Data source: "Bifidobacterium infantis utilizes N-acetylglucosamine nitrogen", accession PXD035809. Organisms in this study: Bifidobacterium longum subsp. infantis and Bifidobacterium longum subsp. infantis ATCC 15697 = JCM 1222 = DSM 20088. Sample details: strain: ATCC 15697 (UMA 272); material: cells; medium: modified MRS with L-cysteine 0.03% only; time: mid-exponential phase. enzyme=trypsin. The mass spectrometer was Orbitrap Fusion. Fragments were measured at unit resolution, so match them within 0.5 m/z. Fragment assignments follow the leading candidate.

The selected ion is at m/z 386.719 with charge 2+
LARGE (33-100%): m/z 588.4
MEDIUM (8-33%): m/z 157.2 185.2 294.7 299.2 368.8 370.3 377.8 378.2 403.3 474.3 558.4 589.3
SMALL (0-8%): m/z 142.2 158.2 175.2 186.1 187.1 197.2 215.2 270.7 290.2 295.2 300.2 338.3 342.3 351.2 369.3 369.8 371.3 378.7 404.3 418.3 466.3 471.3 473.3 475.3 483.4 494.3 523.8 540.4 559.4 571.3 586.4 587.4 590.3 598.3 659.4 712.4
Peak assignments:
y5	588.4
b2	185.2
y3	403.3
y5 M+1	589.3
a2 or y1-H2O	157.2
y4	474.3
p-H2O^2+	377.8
b4	370.3
y5^2+	294.7
b3	299.2
y2	290.2
y4 M+1	475.3
b5	483.4
y3 M+1	404.3
y6^2+	351.2
b4 M+1	371.3
Likeliest peptide: ALNAIDR (0.99)
Share of listed intensity explained: 72%
Bonds covered: 5 of 6
From protein: Small ribosomal subunit protein uS9 (rpsI, B7GNE7)
Position in protein: 118-124
Protein's organism: Bifidobacterium longum
Residues the ladder does not order: D6-R7